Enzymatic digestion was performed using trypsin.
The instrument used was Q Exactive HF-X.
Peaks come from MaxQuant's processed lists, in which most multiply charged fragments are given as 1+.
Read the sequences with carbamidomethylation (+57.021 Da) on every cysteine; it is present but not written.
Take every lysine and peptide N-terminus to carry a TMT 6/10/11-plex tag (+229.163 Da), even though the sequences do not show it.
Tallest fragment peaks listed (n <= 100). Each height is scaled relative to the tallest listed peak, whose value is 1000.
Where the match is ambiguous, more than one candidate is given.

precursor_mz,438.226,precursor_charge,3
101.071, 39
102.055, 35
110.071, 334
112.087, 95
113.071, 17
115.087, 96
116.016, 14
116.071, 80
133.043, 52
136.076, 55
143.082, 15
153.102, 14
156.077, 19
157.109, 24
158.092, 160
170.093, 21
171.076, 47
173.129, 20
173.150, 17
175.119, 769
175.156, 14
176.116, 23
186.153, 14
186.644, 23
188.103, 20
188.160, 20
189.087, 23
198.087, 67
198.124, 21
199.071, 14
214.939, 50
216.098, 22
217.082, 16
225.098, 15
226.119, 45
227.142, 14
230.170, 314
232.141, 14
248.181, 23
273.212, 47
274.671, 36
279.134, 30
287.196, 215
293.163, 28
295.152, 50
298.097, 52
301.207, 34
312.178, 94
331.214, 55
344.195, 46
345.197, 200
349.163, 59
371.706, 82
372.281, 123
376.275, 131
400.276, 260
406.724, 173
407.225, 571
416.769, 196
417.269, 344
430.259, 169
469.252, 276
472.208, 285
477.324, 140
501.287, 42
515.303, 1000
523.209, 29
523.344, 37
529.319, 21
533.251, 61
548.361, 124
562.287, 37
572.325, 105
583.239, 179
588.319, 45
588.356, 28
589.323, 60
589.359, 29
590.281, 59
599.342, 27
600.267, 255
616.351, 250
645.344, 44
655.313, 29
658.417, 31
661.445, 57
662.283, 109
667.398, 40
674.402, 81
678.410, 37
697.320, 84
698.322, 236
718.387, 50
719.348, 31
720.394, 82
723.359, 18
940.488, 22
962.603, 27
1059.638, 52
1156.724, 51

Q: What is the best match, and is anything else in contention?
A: GIDTPQCHR
Probability: 0.99
Competing matches: none

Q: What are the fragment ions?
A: 101.071 [Q immonium], 110.071 [H immonium], 112.087 [R-NH3 immonium], 133.043 [C(cam) immonium], 157.109 [y1-H2O], 158.092 [y1-NH3], 175.119 [y1], 189.087 [DT-CO internal], 198.124 [PQ-CO internal], 199.071 [DT-H2O internal], 217.082 [DT internal], 226.119 [PQ internal], 230.170 [cleaved tag], 295.152 [y2-NH3], 298.097 [CH internal], 312.178 [y2], 349.163 [y5 2+], 372.281 [a2], 400.276 [b2], 472.208 [y3], 515.303 [b3], 523.209 [PQCH internal], 583.239 [y4-NH3], 588.356 [a4], 600.267 [y4], 616.351 [b4], 697.320 [y5]

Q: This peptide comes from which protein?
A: Laminin subunit beta-2 (LAMB2, P55268), residues 1149 to 1157.

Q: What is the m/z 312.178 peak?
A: The signal at m/z 312.178 is annotated y2: the last 2 residues (HR), charge 1+.

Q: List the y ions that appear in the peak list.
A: y1, y2, y3, y4 and y5.